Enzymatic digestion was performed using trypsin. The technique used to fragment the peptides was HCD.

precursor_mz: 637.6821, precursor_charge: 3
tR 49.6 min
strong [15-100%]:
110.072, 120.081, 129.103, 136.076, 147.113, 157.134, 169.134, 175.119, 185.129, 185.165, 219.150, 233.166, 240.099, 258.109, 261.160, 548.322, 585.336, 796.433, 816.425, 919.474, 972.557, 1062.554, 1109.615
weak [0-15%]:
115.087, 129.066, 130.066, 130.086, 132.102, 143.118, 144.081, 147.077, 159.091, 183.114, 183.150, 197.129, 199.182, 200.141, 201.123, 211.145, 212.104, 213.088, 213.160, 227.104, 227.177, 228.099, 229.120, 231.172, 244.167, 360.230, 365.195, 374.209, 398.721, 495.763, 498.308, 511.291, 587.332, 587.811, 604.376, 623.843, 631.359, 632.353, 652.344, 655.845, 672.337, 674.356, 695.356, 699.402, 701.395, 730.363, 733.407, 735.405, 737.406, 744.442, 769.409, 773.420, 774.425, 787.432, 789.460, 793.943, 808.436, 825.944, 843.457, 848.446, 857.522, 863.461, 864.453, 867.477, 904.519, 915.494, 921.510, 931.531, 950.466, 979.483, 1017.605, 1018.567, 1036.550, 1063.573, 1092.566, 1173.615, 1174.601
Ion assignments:
175.119: y(1) +R
548.322: y(4) +PYL
695.356: y(5) +M[Oxidation]
808.436: y(6) +L
1036.550: y(8) +DI
1173.615: y(9) +H
655.845: y(10)^2+ +H
769.409: y(12)^2+ +LN
825.944: y(13)^2+ +I
261.160: b(2) +LF
495.763: b(8)^2+
631.359: y(5)-CH4SO
744.442: y(6)-CH4SO
857.522: y(7)-CH4SO
972.557: y(8)-CH4SO
1109.615: y(9)-CH4SO
623.843: y(10)-CH4SO^2+
737.406: y(12)-CH4SO^2+
793.943: y(13)-CH4SO^2+
233.166: a(2)
365.195: LNH internal
374.209: ILM[Oxidation] internal
110.072: imm(H)
120.081: imm(F)
136.076: imm(Y)
Peptide candidates:
#1 LFILNHHDILM[Oxidation]PYLR	99%
Modified residues: oxidation on M11; Molecular formula: C90H139N23O21S; Calculated monoisotopic mass: 1910.0237 Da; Share of listed intensity explained: 38%; Cleavages seen: 10 of 14